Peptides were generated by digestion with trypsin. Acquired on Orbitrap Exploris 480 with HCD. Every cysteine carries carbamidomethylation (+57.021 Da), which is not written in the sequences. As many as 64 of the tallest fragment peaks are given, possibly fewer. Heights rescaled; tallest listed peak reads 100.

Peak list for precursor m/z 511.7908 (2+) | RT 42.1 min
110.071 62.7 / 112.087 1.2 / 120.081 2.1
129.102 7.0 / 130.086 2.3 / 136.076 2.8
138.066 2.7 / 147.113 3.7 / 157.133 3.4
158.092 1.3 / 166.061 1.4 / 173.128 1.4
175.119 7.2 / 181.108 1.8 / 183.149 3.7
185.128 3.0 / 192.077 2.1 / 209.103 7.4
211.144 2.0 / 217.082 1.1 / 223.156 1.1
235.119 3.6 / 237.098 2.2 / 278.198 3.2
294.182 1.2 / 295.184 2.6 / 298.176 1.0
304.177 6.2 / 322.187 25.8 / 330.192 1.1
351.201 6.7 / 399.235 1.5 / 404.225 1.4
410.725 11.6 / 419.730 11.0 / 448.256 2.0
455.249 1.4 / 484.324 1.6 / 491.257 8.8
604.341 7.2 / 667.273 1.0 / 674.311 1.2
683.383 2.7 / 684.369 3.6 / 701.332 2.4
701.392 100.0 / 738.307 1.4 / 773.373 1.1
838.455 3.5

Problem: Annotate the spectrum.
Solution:
mz,ion
175.119,y1 +R
404.225,y4 +SAA
491.257,y5 +S
604.341,y6 +I
701.392,y7 +P
351.201,y7++
838.455,y8 +H
419.730,y8++
455.249,y9++ +A
185.128,b2 +IA
322.187,b3 +H
158.092,y1-NH3
683.383,y7-H2O
684.369,y7-NH3
410.725,y8-H2O++
304.177,b3-H2O
157.133,a2
181.108,internal-AH-CO
183.149,internal-PI-CO
209.103,internal-AH
211.144,internal-PI
235.119,internal-HP
298.176,internal-PIS
110.071,imm. H
112.087,imm. R-NH3

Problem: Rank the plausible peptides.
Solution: IAHPISSAAR
Posterior probability: 0.99